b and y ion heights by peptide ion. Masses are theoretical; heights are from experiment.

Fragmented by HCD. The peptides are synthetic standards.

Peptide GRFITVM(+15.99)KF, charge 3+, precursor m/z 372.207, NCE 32
166.086 100 y(1)
214.130 45 b(2)
294.181 24 y(2)
361.198 35 b(3)
441.217 25 y(3)
474.282 16 b(4)
540.285 11 y(4)

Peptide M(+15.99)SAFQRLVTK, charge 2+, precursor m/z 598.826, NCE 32
147.113 61 y(1)
235.075 43 b(2)
248.160 100 y(2)
306.112 27 b(3)
347.229 12 y(3)
369.174 14 b(6)(2+)
425.716 21 b(7)(2+)
446.274 6 y(7)(2+)
453.180 2 b(4)
460.313 5 y(4)
475.250 5 b(8)(2+)
481.793 15 y(8)(2+)
525.309 14 y(9)(2+)
616.414 13 y(5)
737.340 8 b(6)
744.473 23 y(6)
850.424 17 b(7)
891.541 40 y(7)
949.492 46 b(8)
962.578 31 y(8)
1049.610 14 y(9)
1050.540 17 b(9)

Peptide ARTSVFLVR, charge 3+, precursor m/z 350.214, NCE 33
175.119 64 y(1)
194.139 1 y(3)(2+)
228.146 10 b(2)
267.674 2 y(4)(2+)
274.187 62 y(2)
329.193 6 b(3)
387.271 100 y(3)
388.227 30 b(7)(2+)
416.225 73 b(4)
489.298 2 y(8)(2+)
515.294 54 b(5)
534.340 67 y(4)
662.362 11 b(6)

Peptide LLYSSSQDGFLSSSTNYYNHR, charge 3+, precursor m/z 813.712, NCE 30
175.119 20 y(1)
227.175 100 b(2)
312.178 12 y(2)
390.239 11 b(3)
426.221 20 y(3)
477.271 5 b(4)
571.255 7 y(9)(2+)
589.284 23 y(4)
614.771 14 y(10)(2+)
671.313 9 y(11)(2+)
752.347 15 y(5)
773.358 25 y(13)(2+)
830.871 20 y(14)(2+)
866.390 14 y(6)
894.900 12 y(15)(2+)
938.416 20 y(16)(2+)
951.442 9 b(9)
967.438 21 y(7)
981.932 25 y(17)(2+)
1025.448 55 y(18)(2+)
1054.470 29 y(8)
1106.980 40 y(19)(2+)
1141.502 36 y(9)
1228.534 61 y(10)
1341.618 33 y(11)
1545.708 13 y(13)

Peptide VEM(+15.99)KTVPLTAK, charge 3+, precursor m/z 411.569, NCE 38
147.113 73 y(1)
218.150 59 y(2)
229.118 27 b(2)
265.171 32 y(5)(2+)
319.198 100 y(3)
376.154 11 b(3)
432.282 46 y(4)
504.249 9 b(4)
529.334 100 y(5)
605.296 13 b(5)
628.403 10 y(6)
729.451 11 y(7)
857.545 5 y(8)

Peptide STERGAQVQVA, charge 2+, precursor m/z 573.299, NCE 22
189.123 24 y(2)
317.182 11 y(3)
365.678 2 b(7)(2+)
415.212 8 b(8)(2+)
416.250 3 y(4)
474.231 1 b(4)
479.241 100 b(9)(2+)
528.775 82 b(10)(2+)
544.309 2 y(5)
602.289 4 b(6)
730.348 14 b(7)
829.416 28 b(8)
957.475 61 b(9)

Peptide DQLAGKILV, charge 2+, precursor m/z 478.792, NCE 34
118.086 14 y(1)
231.170 9 y(2)
244.093 100 b(2)
300.708 1 y(6)(2+)
307.169 1 b(6)(2+)
344.254 1 y(3)
357.177 15 b(3)
363.711 1 b(7)(2+)
421.279 1 y(8)(2+)
428.214 4 b(4)
472.349 2 y(4)
485.235 2 b(5)
529.371 9 y(5)
600.408 11 y(6)
613.330 3 b(6)
713.492 7 y(7)
726.414 9 b(7)
839.499 2 b(8)

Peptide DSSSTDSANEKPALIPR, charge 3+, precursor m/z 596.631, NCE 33
175.119 3 y(1)
203.066 21 b(2)
272.172 21 y(2)
290.098 2 b(3)
333.719 12 y(6)(2+)
377.130 1 b(4)
385.256 10 y(3)
397.766 3 y(7)(2+)
462.287 1 y(8)(2+)
478.178 1 b(5)
498.340 6 y(4)
519.309 7 y(9)(2+)
554.827 8 y(10)(2+)
569.377 7 y(5)
598.343 26 y(11)(2+)
655.857 24 y(12)(2+)
666.430 100 y(6)
706.381 27 y(13)(2+)
749.897 26 y(14)(2+)
793.413 24 y(15)(2+)
836.929 1 y(16)(2+)
923.567 7 y(8)
1037.610 8 y(9)
1108.647 3 y(10)
1195.679 2 y(11)
1310.706 1 y(12)